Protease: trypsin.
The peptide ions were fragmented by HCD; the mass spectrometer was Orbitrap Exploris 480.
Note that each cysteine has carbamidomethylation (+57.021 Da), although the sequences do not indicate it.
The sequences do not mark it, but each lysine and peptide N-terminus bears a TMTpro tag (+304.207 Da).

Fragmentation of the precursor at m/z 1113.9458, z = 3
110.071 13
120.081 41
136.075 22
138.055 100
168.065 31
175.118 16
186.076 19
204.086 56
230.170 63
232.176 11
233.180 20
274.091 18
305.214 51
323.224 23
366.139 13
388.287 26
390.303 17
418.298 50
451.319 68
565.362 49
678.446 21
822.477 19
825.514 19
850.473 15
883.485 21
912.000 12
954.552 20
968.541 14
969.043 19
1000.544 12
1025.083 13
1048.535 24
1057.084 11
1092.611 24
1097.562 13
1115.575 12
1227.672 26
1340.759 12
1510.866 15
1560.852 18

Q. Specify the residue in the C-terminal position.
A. K (lysine).

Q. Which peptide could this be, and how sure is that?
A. IGNNFM[Oxidation]DGLKDGIILCEFINK
P(correct): 0.99

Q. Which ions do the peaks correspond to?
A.
* 451.32 = y1
* 565.36 = y2
* 678.45 = y3
* 825.51 = y4
* 954.55 = y5
* 1227.67 = y7
* 1340.76 = y8
* 1510.87 = y10
* 418.30 = b1
* 850.47 = b5
* 1000.54 = b13 2+
* 1057.08 = b14 2+
* 1097.56 = y6-NH3
* 1048.54 = b7-CH4SO
* 390.30 = a1
* 822.48 = a5
* 1092.61 = precursor-CH4SO 3+
* 120.08 = imm(F)
* 305.21 = intact tag

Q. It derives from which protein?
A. Calponin-1 (CNN1, P51911), residues 46 to 66.

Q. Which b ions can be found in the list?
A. b1, b5, b13 and b14.